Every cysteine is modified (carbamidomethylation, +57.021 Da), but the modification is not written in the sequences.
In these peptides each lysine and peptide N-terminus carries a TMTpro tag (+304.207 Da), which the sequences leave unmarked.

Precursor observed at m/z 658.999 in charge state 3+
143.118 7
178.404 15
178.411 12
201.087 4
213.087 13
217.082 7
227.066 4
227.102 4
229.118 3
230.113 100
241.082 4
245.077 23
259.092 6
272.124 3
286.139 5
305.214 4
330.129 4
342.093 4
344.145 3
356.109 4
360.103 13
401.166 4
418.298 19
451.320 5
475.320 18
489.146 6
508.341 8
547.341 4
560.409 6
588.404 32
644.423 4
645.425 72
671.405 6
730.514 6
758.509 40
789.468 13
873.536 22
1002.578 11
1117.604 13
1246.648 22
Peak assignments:
201.087 internal-AE
213.087 y2-NH3
217.082 internal-DE-CO
227.066 internal-DE-H2O
227.102 internal-EP
229.118 internal-ID
230.113 y2
241.082 internal-EE-H2O
245.077 internal-DE
259.092 internal-EE
272.124 internal-AAE
286.139 internal-GID
305.214 intact tag
330.129 internal-AEE
342.093 internal-DED-H2O
344.145 internal-DEV
360.103 internal-DED
401.166 internal-AAEE
418.298 b1
475.320 b2
489.146 internal-DEDE
560.409 a3
588.404 b3
645.425 b4
730.514 a5
758.509 b5
873.536 b6
1002.578 b7
1117.604 b8
1246.648 b9
Peptide call: LGLGIDEDEVAAEEPN - 99%
Elemental formula: C78[13C]7H136N18[15N]2O33 | Cleavages seen: 10 of 15 | From protein: Heat shock protein HSP 90-beta (HSP90AB1, P08238) | Taxon: Homo sapiens | Observed mass: 1973.975 Da | Specificity: one end was not made by the enzyme

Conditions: The sample under study is from Homo sapiens. Cells lysed in 8 M urea/EPPS, reduced (TCEP), alkylated (iodoacetamide), methanol-chloroform precipitated, trypsin digested, TMT labelled and fractionated; analysed on Orbitrap Fusion Lumos. Enzymatic digestion was performed using trypsin. MS2 spectra: HCD, acquired on Orbitrap Fusion Lumos.